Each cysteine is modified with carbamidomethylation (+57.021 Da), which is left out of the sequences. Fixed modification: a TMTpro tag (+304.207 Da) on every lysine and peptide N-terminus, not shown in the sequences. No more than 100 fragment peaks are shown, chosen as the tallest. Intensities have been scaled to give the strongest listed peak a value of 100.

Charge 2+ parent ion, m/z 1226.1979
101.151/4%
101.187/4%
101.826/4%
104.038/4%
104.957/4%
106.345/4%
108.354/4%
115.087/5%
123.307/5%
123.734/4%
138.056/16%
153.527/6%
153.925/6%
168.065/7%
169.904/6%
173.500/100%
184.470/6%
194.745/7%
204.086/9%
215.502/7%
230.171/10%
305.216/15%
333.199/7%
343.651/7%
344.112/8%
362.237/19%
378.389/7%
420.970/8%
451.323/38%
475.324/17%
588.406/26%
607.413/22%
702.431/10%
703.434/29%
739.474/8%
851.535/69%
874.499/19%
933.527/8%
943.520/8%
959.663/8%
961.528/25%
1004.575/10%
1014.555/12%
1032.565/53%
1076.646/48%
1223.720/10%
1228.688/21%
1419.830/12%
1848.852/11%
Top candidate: GILDGNSAPVFPQPFGVK 0.99
Modified residues: only the fixed ones | Calculated monoisotopic mass: 2450.3819 Da | Species: Mus musculus
Matched peaks:
451.32	y1
607.41	y3
851.54	y5
1076.65	y7
1223.72	y8
1419.83	y10
362.24	b1
475.32	b2
588.41	b3
703.43	b4
874.50	b6
961.53	b7
1032.57	b8
1228.69	b10
943.52	b7-H2O
1014.56	b8-H2O
1004.58	a8
305.22	intact tag

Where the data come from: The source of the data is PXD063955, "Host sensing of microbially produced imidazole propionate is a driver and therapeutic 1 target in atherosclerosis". The biological source of the sample is Mus musculus. Protease for the digest: trypsin. Instrument: Orbitrap Fusion; fragmentation: HCD.